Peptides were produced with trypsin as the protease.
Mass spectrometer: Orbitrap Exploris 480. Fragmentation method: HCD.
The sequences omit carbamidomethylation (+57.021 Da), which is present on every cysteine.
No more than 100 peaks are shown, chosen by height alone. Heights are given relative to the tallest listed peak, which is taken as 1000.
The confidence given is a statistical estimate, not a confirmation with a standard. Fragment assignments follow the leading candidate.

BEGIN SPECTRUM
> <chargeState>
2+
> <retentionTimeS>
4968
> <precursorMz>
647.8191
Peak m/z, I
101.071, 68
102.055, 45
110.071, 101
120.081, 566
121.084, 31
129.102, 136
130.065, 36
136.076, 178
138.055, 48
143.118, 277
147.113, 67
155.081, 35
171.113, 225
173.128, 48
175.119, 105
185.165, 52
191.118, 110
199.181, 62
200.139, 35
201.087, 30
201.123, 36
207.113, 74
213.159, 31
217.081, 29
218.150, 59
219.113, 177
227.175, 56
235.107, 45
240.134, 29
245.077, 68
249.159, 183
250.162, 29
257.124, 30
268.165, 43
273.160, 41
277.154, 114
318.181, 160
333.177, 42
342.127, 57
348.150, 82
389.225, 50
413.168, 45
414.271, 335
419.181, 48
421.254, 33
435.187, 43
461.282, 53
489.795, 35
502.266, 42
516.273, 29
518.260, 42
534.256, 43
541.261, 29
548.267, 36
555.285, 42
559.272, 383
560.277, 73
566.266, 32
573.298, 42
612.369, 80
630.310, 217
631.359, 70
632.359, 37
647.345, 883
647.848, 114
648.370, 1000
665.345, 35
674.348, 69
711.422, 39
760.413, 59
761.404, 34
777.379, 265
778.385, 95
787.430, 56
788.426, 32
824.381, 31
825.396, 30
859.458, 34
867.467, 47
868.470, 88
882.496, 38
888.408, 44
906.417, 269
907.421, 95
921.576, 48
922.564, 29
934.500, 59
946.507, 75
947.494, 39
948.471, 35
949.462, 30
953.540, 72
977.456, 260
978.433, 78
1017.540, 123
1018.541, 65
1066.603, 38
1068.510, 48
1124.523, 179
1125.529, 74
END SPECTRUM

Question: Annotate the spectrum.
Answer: 147.113 y1 +K, 218.150 y2 +A, 333.177 y3 +D, 559.272 y5 +PE, 630.310 y6 +A, 777.379 y7 +F, 906.417 y8 +E, 977.456 y9 +A, 1124.523 y10 +F, 171.113 b2 +AV, 318.181 b3 +F, 518.260 b5 +AE, 129.102 y1-18, 200.139 y2-18, 201.123 y2-17, 541.261 y5-18, 888.408 y8-18, 143.118 a2, 191.118 internal-FA-28, 201.087 internal-AE, 217.081 internal-ED-28, 219.113 internal-FA, 245.077 internal-ED, 342.127 internal-PED, 413.168 internal-APED, 102.055 E immonium, 120.081 F immonium, 121.084 F immonium iso1, 560.277 y5 iso1, 778.385 y7 iso1, 907.421 y8 iso1, 1125.529 y10 iso1

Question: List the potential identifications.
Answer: AVFAEFAPEDAK
How sure: confident

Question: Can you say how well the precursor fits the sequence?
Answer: The calculated value is m/z 647.8193, and the resulting error is -0.4 ppm.

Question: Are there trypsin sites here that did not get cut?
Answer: Zero missed sites.